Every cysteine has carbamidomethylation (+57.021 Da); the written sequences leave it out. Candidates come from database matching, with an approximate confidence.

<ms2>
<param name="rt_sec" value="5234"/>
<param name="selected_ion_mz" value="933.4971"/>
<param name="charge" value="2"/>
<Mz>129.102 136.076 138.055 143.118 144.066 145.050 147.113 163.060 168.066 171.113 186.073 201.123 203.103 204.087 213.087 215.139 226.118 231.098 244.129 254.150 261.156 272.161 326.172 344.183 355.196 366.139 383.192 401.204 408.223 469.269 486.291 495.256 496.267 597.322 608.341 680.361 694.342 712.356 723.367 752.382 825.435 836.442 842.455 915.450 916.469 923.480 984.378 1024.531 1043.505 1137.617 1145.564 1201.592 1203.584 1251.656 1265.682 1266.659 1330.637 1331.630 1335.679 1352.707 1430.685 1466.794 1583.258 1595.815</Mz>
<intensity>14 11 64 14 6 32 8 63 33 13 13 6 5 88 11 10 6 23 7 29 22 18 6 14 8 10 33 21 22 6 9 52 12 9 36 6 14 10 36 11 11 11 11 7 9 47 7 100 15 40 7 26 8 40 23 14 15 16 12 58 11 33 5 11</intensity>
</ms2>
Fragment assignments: 129.102: y1-H2O, 143.118: a2, 147.113: y1, 171.113: b2, 201.123: SL internal, 203.103: TE-CO internal, 213.087: TE-H2O internal, 215.139: LT internal, 231.098: TE internal, 244.129: y2-NH3, 254.150: b3-H2O, 261.156: y2, 272.161: b3, 326.172: LTE-H2O internal, 344.183: LTE internal, 383.192: b4-H2O, 401.204: b4, 408.223: y3, 495.256: y4, 597.322: b6-H2O, 608.341: y5, 712.356: b7-NH3, 723.367: y6, 825.435: b8-NH3, 842.455: b8, 923.480: y8, 1024.531: y9, 1137.617: y10, 1251.656: y11, 1335.679: y12-NH3, 1352.707: y12
Candidates: {"GLTELTNLTSLDLSFNK": "confident, 99%"}
Elemental formula: C82H136N20O29 | Precursor mass error: +0.8 ppm | Share of listed intensity explained: 55% | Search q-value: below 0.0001

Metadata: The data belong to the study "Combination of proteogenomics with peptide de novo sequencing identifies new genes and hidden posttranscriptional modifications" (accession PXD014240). The sample originates from Sordaria macrospora. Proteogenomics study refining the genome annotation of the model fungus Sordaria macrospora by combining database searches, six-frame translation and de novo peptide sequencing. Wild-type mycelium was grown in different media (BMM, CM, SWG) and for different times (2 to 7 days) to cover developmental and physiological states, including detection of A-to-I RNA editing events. Recorded for this sample: strain: R19027 (wild type); genotype: wild type; genome: PRJNA391581; material: mycelium; time: 7 days; medium: BMM liquid medium; method: trypsin digestion, pH 8. Protease used: trypsin.